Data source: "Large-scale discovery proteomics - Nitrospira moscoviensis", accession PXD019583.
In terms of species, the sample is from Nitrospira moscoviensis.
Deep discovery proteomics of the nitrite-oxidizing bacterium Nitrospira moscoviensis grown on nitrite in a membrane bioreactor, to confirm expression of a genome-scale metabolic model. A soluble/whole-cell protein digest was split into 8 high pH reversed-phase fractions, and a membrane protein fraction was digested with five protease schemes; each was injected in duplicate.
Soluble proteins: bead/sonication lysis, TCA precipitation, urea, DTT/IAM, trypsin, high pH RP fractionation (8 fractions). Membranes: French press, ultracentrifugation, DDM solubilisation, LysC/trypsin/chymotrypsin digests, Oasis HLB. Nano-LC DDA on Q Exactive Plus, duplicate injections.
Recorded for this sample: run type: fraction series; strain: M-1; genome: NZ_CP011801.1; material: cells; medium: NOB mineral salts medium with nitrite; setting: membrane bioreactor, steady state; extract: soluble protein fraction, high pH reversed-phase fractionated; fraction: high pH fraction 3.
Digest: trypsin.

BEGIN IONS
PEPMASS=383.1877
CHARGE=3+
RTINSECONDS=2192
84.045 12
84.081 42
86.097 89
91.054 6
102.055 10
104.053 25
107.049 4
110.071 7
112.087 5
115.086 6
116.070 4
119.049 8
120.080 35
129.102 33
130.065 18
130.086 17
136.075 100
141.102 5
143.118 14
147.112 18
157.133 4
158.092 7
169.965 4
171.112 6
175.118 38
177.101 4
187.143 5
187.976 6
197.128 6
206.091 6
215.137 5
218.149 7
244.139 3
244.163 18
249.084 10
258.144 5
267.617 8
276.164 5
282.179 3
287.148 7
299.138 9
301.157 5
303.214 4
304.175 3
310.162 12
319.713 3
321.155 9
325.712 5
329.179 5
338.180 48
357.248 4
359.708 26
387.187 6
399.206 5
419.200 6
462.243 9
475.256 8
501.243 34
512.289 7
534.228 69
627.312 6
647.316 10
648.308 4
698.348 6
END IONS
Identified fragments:
175.118  y1 +R
338.180  y2 +Y
501.243  y3 +Y
304.175  b2 +FR
419.200  b3 +D
534.228  b4 +D
267.617  b4 2+
647.316  b5 +L
158.092  y1-NH3
321.155  y2-NH3
287.148  b2-NH3
86.097  Imm-L/I
112.087  Imm-R-NH3
120.080  Imm-F
136.075  Imm-Y
Proposed peptides:
- FRDDLYYR	99%
Modifications: none; Chemical formula: C53H74N14O15; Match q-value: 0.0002